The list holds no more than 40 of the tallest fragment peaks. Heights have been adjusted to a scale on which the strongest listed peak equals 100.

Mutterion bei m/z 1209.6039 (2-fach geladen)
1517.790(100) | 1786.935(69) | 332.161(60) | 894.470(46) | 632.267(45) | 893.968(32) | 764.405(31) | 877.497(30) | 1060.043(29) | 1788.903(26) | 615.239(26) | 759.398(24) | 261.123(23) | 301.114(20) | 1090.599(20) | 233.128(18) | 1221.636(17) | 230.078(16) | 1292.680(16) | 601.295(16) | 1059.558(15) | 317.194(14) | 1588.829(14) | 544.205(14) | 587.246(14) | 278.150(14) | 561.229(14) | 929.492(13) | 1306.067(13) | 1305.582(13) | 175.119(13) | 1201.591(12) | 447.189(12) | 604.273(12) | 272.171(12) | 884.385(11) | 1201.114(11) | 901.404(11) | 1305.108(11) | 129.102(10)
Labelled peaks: 175.119 = y1+ +R | 317.194 = y3+ +AA | 764.405 = y7+ | 877.497 = y8+ +L | 1090.599 = y10+ +NV | 1221.636 = y11+ +M | 1292.680 = y12+ +A | 1517.790 = y14+ +PQ | 759.398 = y14++ | 1588.829 = y15+ +A | 1786.935 = y17+ +PT | 893.968 = y17++ | 929.492 = y18++ +A | 230.078 = b2+ +DN | 301.114 = b3+ +A | 561.229 = b5+ +PY | 632.267 = b6+ +A | 901.404 = b9+ +PTA | 544.205 = b5-NH3+ | 615.239 = b6-NH3+ | 884.385 = b9-NH3+ | 604.273 = a6+ | 233.128 = internal-PY-CO | 261.123 = internal-PY | 332.161 = internal-APY | 601.295 = internal-PYAPTA | 894.470 = y17++ isotope
Proposed peptides: {"DNAPYAPTAPQAMNVLGNYLAAR": "very high"}
Calculated mass: 2417.1798 Da
Precursor mass error: +5.6 ppm
Matched intensity: 79%
Bonds covered: 13 of 22
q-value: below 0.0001
Organism: Akkermansia muciniphila

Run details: Species sampled: Akkermansia muciniphila ATCC BAA-835. Sample details: strain: MucT (ATCC BAA-835); material: cells; medium: basal medium; treatment: vehicle control; time: 21 h. The proteins had been digested by trypsin. MS instrument: Orbitrap Exploris 480 | fragmentation: HCD.